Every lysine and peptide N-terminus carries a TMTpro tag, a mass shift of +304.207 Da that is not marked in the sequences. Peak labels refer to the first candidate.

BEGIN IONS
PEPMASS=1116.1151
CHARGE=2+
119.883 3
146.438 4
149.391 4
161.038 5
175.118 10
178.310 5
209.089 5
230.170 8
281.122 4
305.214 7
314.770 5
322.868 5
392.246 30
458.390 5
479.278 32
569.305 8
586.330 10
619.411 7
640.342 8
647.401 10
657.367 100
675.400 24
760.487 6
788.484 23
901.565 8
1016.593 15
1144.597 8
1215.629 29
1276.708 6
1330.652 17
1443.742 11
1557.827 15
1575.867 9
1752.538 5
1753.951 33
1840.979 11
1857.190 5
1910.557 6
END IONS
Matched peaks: 175.118 y1 +R, 586.330 y5, 657.367 y6 +A, 1144.597 y11, 1215.629 y12 +A, 1330.652 y13 +D, 1443.742 y14 +I, 392.246 b1 +S, 479.278 b2 +S, 675.400 b4 +PV, 788.484 b5 +I, 901.565 b6 +I, 1016.593 b7 +D, 569.305 y5-NH3, 640.342 y6-NH3, 647.401 a4, 760.487 a5, 305.214 cleaved tag
Assignment: SSPVIIDASTAIDAPSNLR - very high
Theoretical neutral mass: 2230.2130 Da; Mass error: +1.2 ppm; Matched intensity: 70%; Bond coverage: 10 of 18; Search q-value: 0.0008; Precursor neutral mass: 2230.216 Da; Residues the ladder does not order: P3-V4, S9-D13, P15-L18

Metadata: Material from Mus musculus was analysed. Tissue pulverised in liquid nitrogen; whole-tissue lysate in Laemmli buffer or low-soluble fraction after SDS/water washes; S-Trap trypsin digestion, TMT16plex labelling, high-pH RP fractionation; nano-LC C18 on Orbitrap Fusion Lumos, positive DDA. The sample: strain: C57BL/6J; genotype: wild type; mixed in run: ages 6, 15, 24 and 30 months. Enzymatic digestion was performed using trypsin. Instrument of acquisition: Orbitrap Fusion Lumos.